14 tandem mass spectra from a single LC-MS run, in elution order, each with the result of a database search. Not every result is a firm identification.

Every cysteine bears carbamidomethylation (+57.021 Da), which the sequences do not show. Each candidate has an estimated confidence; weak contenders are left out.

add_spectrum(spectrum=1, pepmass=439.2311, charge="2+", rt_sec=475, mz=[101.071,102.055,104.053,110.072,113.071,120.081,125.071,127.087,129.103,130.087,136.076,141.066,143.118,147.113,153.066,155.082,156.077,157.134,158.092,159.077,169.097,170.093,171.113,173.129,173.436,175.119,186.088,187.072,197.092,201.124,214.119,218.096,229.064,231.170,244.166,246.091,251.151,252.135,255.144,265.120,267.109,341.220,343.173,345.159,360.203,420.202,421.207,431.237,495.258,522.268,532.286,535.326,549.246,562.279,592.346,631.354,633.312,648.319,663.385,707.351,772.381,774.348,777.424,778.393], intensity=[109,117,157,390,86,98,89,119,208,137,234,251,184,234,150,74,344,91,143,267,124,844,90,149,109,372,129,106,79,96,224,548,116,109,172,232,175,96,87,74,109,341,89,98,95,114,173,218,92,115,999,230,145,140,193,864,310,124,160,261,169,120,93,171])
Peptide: VAGQYSPR
Posterior probability: 0.65
Observed mass: 876.448 Da
Peak labels:
  101.071 Imm-Q
  136.076 Imm-Y
  143.118 a2
  158.092 y1-NH3
  171.113 b2
  175.119 y1
  255.144 y2-NH3
  522.268 y4
  707.351 y6
  778.393 y7

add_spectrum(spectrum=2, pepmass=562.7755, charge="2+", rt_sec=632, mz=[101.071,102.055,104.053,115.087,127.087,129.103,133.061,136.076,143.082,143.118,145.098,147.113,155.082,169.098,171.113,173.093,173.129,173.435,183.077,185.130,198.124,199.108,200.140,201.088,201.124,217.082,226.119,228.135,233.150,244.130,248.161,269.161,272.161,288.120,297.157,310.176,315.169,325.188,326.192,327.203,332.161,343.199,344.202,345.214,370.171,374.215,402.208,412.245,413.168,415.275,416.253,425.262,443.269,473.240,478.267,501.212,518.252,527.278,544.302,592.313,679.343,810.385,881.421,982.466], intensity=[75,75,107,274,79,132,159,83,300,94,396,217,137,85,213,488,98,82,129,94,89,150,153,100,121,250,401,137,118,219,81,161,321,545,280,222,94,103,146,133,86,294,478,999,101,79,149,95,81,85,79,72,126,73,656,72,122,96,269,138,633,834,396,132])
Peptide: AATAMSNPAYK
Posterior probability: 0.99
Observed mass: 1123.536 Da | Order taken from the database: P8-A9
Peak labels:
  104.053 Imm-M
  115.087 a2
  129.103 y1-H2O
  136.076 Imm-Y
  143.082 b2
  147.113 y1
  226.119 b3-H2O
  244.130 b3
  297.157 b4-H2O
  310.176 y2
  315.169 b4
  332.161 internal PAY
  370.171 internal SNPA
  478.267 y4
  518.252 y10-H2O 2+
  592.313 y5
  679.343 y6
  810.385 y7
  881.421 y8
  982.466 y9

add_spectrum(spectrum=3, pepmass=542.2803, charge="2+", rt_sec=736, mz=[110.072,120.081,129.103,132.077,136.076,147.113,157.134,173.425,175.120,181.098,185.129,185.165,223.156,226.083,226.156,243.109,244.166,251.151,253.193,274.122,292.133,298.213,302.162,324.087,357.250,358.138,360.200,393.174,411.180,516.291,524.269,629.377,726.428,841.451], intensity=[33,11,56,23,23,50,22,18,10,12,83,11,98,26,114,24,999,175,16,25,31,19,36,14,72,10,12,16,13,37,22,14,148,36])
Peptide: NQDPLGVQGR
Posterior probability: 0.90
Observed mass: 1082.546 Da | Order taken from the database: N1-Q2, G6-V7, Q8-G9
Peak labels:
  175.120 y1
  226.083 b2-NH3
  243.109 b2
  358.138 b3
  360.200 y3
  516.291 y5
  629.377 y6
  726.428 y7
  841.451 y8

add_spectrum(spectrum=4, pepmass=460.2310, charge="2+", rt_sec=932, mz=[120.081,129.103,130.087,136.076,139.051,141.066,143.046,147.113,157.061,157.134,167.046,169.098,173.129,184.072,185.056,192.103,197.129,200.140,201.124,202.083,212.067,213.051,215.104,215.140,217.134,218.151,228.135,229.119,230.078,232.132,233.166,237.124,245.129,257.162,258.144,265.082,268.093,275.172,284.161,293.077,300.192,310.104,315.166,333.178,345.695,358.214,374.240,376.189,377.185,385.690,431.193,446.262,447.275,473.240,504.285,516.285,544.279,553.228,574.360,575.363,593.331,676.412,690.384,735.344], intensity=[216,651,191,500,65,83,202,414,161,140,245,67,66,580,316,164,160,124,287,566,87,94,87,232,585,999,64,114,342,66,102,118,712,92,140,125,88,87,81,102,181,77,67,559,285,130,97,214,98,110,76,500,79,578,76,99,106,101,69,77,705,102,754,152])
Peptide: NDPFIDAK
Posterior probability: 0.99
Observed mass: 918.447 Da | Order taken from the database: N1-D2
Peak labels:
  120.081 Imm-F
  129.103 y1-H2O
  130.087 y1-NH3
  147.113 y1
  200.140 y2-H2O
  201.124 y2-NH3
  202.083 a2
  212.067 b2-H2O
  213.051 b2-NH3
  217.134 internal PF-CO
  218.151 y2
  229.119 internal ID
  230.078 b2
  245.129 internal PF
  310.104 b3-NH3
  315.166 y3-H2O
  333.178 y3
  345.695 y6 2+
  358.214 internal PFI
  376.189 internal FID
  446.262 y4
  473.240 internal DPFI
  544.279 internal PFIDA
  593.331 y5
  690.384 y6

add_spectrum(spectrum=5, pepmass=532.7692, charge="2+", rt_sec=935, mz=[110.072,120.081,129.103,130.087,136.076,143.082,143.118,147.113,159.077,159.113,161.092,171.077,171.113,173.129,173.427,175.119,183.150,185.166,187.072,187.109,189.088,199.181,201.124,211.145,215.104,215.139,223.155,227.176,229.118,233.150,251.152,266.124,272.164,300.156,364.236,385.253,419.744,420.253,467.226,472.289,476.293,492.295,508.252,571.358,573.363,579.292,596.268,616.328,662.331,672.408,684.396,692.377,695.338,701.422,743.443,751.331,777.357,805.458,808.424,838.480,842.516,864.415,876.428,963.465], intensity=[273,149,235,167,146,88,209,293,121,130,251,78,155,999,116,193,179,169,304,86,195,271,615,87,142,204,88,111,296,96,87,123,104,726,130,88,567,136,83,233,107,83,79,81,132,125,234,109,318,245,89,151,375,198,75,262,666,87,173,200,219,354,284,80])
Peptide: TVLGSMEEAK
Posterior probability: 0.80
Observed mass: 1063.524 Da
Peak labels:
  129.103 y1-H2O
  130.087 y1-NH3
  147.113 y1
  173.129 a2
  201.124 b2
  751.331 y7
  864.415 y8

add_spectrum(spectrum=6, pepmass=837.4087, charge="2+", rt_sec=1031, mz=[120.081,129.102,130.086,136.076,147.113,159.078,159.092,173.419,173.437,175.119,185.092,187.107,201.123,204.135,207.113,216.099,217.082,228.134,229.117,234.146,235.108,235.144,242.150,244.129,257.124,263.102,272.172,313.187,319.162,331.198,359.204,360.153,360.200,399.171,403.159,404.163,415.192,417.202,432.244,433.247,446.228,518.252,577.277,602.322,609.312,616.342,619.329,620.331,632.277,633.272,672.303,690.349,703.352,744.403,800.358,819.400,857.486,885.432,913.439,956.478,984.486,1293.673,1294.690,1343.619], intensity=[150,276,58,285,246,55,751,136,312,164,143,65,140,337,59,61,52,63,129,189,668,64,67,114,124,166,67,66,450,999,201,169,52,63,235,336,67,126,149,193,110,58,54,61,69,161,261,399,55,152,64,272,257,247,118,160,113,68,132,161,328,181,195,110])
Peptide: REEQEQLAPFDPSK
Posterior probability: 0.99
Observed mass: 1672.803 Da | Order taken from the database: R1-E3, Q4-E5, P9-F10
Peak labels:
  120.081 Imm-F
  129.102 y1-H2O
  130.086 y1-NH3
  147.113 y1
  234.146 y2
  313.187 y3-H2O
  331.198 y3
  415.192 b3
  446.228 y4
  672.303 b5
  690.349 y6
  800.358 b6
  913.439 b7
  956.478 a8
  984.486 b8
  1343.619 b11

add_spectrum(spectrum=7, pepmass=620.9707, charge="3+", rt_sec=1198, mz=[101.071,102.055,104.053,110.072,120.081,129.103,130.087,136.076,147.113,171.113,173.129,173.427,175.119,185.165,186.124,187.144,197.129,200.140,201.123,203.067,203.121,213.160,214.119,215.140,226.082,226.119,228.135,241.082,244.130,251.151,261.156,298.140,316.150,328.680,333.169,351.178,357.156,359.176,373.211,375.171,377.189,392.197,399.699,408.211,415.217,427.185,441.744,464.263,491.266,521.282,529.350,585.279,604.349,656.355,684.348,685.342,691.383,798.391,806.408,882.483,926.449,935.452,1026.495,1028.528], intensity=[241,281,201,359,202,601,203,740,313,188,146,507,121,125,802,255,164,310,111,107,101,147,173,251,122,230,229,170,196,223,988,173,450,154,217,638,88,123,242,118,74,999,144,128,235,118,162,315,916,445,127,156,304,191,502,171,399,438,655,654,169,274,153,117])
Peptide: NVHLGYNQEDSIVMNK
Posterior probability: 0.99
Observed mass: 1859.890 Da | Order taken from the database: N1-V2
Peak labels:
  101.071 Imm-Q
  102.055 Imm-E
  104.053 Imm-M
  110.072 Imm-H
  129.103 y1-H2O
  130.087 y1-NH3
  136.076 Imm-Y
  147.113 y1
  171.113 internal LG
  173.129 internal SI-CO
  185.165 internal IV-CO
  186.124 a2
  201.123 internal SI
  203.067 internal DS
  213.160 internal IV
  214.119 b2
  244.130 y2-NH3
  251.151 internal HL
  261.156 y2
  298.140 internal DSI-H2O
  316.150 internal DSI
  333.169 b3-H2O
  351.178 b3
  375.171 y3-NH3
  392.197 y3
  399.699 b7 2+
  415.217 internal DSIV
  464.263 b4
  491.266 y4
  521.282 b5
  604.349 y5
  656.355 a6
  684.348 b6
  691.383 y6
  798.391 b7
  806.408 y7
  926.449 b8
  935.452 y8

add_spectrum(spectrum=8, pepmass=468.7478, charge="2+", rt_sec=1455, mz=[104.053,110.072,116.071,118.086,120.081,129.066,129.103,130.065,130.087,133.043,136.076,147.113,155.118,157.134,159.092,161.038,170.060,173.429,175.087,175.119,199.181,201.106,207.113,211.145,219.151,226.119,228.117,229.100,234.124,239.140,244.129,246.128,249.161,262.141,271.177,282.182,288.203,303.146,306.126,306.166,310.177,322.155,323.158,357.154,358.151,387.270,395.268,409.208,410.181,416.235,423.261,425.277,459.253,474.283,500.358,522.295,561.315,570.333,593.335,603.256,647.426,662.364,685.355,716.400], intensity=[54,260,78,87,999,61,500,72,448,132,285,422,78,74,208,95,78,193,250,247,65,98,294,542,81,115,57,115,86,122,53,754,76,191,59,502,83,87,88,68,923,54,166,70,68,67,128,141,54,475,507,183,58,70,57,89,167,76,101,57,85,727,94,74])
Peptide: CITSWLR as its M+1 isotope
Posterior probability: 0.85
Observed mass: 935.481 Da (M+1 peak) | Order taken from the database: C1-I2
Peak labels:
  133.043 a1
  159.092 Imm-W
  175.119 y1
  246.128 a2
  271.177 y2-NH3
  288.203 y2
  474.283 y3
  561.315 y4
  662.364 y5

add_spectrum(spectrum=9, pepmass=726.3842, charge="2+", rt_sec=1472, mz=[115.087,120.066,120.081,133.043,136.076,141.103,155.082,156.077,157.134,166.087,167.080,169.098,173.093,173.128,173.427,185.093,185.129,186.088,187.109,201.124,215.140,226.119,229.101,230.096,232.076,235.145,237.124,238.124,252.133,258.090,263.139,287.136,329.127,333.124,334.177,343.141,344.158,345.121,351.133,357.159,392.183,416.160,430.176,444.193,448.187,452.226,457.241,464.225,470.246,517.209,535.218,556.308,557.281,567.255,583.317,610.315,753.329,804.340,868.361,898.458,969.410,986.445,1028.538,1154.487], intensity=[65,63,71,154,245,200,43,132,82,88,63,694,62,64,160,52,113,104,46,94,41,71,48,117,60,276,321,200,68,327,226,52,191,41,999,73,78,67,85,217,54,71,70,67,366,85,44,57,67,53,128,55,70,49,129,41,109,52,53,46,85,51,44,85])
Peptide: ANTPGIENVVISTH
Posterior probability: 0.80
Observed mass: 1450.754 Da
Peak labels:
  156.077 y1
  186.088 b2
  287.136 b3
  344.158 y3
  457.241 y4
  556.308 y5
  583.317 y11 2+
  898.458 y8

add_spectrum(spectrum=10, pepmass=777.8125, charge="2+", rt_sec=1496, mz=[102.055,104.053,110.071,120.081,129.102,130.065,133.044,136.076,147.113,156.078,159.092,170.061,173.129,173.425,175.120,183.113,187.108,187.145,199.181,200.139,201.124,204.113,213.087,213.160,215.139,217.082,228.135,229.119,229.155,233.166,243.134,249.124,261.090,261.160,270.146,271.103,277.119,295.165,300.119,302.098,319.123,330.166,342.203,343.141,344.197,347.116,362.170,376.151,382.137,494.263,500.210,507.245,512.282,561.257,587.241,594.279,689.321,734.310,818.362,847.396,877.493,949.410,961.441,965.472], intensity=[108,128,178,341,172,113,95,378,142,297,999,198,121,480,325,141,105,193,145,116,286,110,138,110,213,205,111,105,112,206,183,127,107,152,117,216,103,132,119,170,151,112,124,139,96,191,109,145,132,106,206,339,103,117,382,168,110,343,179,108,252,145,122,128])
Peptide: WCSCNIFSTQDH
Posterior probability: 0.99
Observed mass: 1553.610 Da | Order taken from the database: W1-C2, S3-C4, T9-Q10
Peak labels:
  110.071 Imm-H
  120.081 Imm-F
  133.044 Imm-C(cam)
  156.078 y1
  159.092 Imm-W
  271.103 y2
  319.123 a2
  347.116 b2
  382.137 y3-NH3
  500.210 y4
  587.241 y5
  734.310 y6
  847.396 y7
  961.441 y8

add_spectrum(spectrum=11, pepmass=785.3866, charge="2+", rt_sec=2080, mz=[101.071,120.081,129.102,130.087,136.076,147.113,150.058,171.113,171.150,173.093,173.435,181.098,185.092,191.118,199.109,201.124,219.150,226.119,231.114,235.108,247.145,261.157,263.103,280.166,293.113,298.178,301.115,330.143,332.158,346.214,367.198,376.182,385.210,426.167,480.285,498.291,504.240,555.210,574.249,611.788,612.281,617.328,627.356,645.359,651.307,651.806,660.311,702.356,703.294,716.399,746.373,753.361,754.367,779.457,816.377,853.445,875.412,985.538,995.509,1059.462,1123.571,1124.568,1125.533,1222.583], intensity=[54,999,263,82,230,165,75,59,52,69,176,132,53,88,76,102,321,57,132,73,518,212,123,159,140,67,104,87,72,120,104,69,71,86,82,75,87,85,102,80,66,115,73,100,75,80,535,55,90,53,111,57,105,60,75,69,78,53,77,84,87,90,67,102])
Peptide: GNELKPDVFTFTAM
Posterior probability: 0.35
Observed mass: 1568.759 Da
Peak labels:
  120.081 Imm-F
  150.058 y1
  301.115 b3
  702.356 b13-NH3 2+
  754.367 b7
  853.445 b8

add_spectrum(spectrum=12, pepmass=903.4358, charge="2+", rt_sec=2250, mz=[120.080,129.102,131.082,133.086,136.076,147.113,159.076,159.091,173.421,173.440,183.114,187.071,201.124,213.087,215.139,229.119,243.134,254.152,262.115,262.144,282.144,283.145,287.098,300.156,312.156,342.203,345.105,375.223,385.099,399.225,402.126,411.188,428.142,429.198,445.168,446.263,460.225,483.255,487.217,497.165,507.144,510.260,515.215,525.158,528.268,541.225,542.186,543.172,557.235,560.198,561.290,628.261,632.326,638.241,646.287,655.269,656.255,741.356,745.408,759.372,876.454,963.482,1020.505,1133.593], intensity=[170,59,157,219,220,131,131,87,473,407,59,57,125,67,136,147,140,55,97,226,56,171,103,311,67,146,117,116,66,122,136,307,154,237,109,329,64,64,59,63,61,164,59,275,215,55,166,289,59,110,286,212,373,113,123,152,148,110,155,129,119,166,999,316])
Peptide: SAGNDDLIGSMIADAIDK
Posterior probability: 0.99
Observed mass: 1804.857 Da | Order taken from the database: S1-A2, G3-D5
Peak labels:
  129.102 y1-H2O
  131.082 a2
  147.113 y1
  159.076 b2
  187.071 internal AD
  201.124 internal DL-CO
  229.119 internal DL
  262.144 y2
  287.098 internal GND
  300.156 internal IAD
  342.203 internal DLI
  345.105 internal NDD
  375.223 y3
  399.225 internal DLIG
  402.126 internal GNDD
  428.142 b5-NH3
  445.168 b5
  446.263 y4
  542.186 b6-H2O
  543.172 b6-NH3
  560.198 b6
  561.290 y5
  632.326 y6
  655.269 b7-H2O
  656.255 b7-NH3
  745.408 y7
  876.454 y8
  963.482 y9
  1020.505 y10
  1133.593 y11

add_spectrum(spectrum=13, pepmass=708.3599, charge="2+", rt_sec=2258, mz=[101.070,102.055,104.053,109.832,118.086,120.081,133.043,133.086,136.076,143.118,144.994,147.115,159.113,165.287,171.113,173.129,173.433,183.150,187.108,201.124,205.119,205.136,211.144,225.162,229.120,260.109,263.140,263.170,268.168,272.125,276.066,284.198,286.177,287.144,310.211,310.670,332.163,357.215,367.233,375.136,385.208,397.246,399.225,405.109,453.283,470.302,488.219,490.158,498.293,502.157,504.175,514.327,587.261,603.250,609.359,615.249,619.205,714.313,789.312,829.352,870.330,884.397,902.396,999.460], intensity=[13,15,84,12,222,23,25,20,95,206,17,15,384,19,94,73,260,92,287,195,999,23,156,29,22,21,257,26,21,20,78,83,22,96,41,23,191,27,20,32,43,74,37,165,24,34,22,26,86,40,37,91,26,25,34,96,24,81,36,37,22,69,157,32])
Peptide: GILDVCDEPLVSV
Posterior probability: 0.99
Observed mass: 1414.705 Da | Order taken from the database: G1-I2, C6-E8, P9-V11
Peak labels:
  102.055 Imm-E
  118.086 y1
  133.043 Imm-C(cam)
  143.118 a2
  171.113 b2
  183.150 internal PL-CO
  187.108 y2-H2O
  201.124 internal LD-CO
  205.119 y2
  211.144 internal PL
  229.120 internal LD
  260.109 internal VC
  276.066 internal CD
  284.198 b3
  286.177 y3-H2O
  310.211 internal PLV
  375.136 internal DVC
  397.246 internal PLVS
  399.225 b4
  405.109 internal CDE
  470.302 a5
  488.219 internal LDVC
  490.158 internal DVCD
  498.293 b5
  504.175 internal VCDE
  514.327 y5
  902.396 b8

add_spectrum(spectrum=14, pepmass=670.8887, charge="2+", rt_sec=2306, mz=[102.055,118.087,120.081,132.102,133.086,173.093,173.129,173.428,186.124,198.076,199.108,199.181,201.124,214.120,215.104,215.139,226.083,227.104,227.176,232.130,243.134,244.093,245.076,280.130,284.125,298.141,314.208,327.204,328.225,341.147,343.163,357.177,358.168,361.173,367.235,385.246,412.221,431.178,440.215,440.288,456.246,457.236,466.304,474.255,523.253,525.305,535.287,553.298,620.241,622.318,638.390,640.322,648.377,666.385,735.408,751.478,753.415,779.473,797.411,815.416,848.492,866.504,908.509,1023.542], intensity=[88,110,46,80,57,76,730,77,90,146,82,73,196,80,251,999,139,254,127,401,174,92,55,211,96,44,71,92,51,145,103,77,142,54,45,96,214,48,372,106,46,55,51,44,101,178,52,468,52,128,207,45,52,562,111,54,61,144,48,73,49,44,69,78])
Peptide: TVLAVTDDVVLPV
Posterior probability: 0.99
Observed mass: 1339.763 Da | Order taken from the database: T1-V2, V5-D8
Peak labels:
  118.087 y1
  173.129 a2
  201.124 b2
  215.139 y2
  314.208 b3
  328.225 y3
  367.235 b4-H2O
  385.246 b4
  431.178 internal VTDD
  466.304 b5-H2O
  797.411 b8-H2O
  815.416 b8

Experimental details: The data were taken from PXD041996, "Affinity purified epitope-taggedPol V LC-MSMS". The origin of the sample is Arabidopsis thaliana. Anti-FLAG affinity purification of Pol V from T87 cells, anion exchange, filter-aided urea/IAA processing, trypsin digestion; C18 nanoLC 60 min gradient, Q Exactive data-dependent top 10 HCD. Experimental condition: strain: T87 cell line; material: cultured cells; genotype: stably expressing 3xFLAG-10xHis-NRPE1 and GFP; extract: anti-FLAG affinity purified Pol V complex; medium: JPL3 medium. The protein sample was treated with trypsin for digestion. For these measurements the instrument was Q Exactive and fragmentation was done by HCD.